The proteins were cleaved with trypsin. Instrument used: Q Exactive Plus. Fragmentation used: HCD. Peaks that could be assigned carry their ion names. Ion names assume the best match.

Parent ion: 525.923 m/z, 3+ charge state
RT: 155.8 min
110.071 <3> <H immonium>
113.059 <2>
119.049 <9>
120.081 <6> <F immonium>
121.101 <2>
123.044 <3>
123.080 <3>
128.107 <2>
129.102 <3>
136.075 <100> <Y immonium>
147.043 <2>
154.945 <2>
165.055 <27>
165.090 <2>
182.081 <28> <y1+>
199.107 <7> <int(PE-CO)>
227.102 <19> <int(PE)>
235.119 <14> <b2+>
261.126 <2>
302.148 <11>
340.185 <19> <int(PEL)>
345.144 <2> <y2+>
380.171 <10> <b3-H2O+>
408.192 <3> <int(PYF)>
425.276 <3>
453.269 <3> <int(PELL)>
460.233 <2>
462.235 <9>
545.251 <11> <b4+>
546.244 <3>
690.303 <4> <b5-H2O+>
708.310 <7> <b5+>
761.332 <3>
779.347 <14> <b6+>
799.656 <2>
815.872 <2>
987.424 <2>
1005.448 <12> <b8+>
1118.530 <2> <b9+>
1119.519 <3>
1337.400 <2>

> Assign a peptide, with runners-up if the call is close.
- HPYFYAPELLYY [near certain]

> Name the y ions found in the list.
y1 and y2.

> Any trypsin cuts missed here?
Zero.

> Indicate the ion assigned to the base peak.
Ion: Y immonium. m/z: 136.075. Corresponds to the immonium ion of tyrosine.

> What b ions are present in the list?
b2, b4, b5, b6, b8 and b9.